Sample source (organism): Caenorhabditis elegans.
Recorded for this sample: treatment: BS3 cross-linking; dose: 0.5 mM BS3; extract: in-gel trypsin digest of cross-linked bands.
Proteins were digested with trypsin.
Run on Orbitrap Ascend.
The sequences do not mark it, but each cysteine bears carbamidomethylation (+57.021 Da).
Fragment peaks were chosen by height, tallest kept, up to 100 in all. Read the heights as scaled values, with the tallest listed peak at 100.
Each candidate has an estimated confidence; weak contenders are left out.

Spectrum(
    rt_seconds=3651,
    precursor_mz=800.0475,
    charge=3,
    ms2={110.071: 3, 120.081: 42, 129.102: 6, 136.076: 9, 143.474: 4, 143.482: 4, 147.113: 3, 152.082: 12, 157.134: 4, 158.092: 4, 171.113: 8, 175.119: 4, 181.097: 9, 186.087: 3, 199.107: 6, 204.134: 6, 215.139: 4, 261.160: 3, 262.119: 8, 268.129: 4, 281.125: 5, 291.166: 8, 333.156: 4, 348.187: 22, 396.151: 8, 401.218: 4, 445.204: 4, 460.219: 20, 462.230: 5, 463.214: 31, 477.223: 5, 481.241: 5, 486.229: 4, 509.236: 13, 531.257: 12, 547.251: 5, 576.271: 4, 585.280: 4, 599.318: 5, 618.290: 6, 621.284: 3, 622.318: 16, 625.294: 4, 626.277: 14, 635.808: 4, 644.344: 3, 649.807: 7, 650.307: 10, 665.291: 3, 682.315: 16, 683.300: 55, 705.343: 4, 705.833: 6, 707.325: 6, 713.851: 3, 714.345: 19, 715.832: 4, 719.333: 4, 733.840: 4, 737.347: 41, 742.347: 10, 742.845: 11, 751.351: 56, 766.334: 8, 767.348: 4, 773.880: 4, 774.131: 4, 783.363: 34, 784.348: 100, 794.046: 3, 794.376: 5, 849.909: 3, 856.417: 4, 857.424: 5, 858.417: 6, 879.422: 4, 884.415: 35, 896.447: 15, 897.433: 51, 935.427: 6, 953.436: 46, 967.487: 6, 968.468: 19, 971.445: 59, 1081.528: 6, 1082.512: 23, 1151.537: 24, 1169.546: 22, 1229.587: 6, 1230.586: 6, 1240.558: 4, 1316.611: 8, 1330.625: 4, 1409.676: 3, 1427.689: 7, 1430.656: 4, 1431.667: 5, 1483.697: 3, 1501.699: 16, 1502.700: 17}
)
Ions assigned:
147.113 y1 +K
204.134 y2 +G
291.166 y3 +S
348.187 y4 +G
462.230 y5 +N
625.294 y6 +Y
682.315 y7 +G
783.363 y8 +T
896.447 y9 +I
967.487 y10 +A
1081.528 y11 +N
713.851 y14^2 +PTF
1502.700 b13
129.102 y1-H2O
445.204 y5-NH3
665.291 y7-NH3
766.334 y8-NH3
879.422 y9-NH3
1409.676 y14-NH3
705.343 y14-NH3^2
650.307 b11-H2O^2
707.325 b12-H2O^2
742.845 b13-H2O^2
849.909 b15-H2O^2
794.046 precursor-H2O^3
794.376 precursor-NH3^3
333.156 FNA internal
460.219 PTFN internal
531.257 PTFNA internal
644.344 PTFNAI internal
110.071 imm(H)
120.081 imm(F)
136.076 imm(Y)
Peptide call: [Carbamyl]-HTDILDFSPTFNAITGYNGSGK - fair
Measured neutral mass: 2397.121 Da